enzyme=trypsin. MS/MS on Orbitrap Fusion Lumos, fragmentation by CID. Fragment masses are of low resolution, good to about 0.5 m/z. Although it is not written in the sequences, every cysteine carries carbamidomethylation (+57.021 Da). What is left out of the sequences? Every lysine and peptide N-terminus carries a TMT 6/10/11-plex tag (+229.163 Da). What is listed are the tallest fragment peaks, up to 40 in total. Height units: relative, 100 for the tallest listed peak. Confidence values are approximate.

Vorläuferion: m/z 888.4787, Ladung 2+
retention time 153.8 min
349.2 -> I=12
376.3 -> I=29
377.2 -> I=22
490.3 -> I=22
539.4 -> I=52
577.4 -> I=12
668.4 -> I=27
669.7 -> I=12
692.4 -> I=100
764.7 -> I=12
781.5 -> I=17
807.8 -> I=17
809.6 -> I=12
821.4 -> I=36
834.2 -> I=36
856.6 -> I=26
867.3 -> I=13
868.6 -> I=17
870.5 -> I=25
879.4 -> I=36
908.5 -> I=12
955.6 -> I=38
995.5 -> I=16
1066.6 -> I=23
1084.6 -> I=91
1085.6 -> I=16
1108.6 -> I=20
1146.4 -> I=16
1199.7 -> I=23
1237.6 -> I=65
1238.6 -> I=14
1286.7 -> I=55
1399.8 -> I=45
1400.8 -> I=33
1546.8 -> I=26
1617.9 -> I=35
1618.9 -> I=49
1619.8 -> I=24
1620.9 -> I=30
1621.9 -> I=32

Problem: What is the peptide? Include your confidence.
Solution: FLSDESSLEYK [confident]

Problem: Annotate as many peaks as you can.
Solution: b4 (692.4) | y7 (1084.6) | b9 (1237.6) | y9 (1286.7) | y2 (539.4) | y10 (1399.8) | y6 (955.6) | b5 (821.4) | prec-H2O²⁺ (879.4) | y1 (376.3) | y3 (668.4) | y7-H2O (1066.6) | y8 (1199.7) | b2 (490.3) | b1 (377.2) | b8 (1108.6) | y5 (868.6) | y4 (781.5) | b7 (995.5) | y7 isotope (1085.6) | b9 isotope (1238.6) | b3 (577.4) | b6 (908.5) | a1 (349.2)

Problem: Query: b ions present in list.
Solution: b1, b2, b3, b4, b5, b6, b7, b8 and b9.

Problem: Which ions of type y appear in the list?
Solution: y1, y2, y3, y4, y5, y6, y7, y8, y9 and y10.

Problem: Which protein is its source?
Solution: SURP and G-patch domain-containing protein 2 (Sugp2, Q8CH09), residues 601 to 611.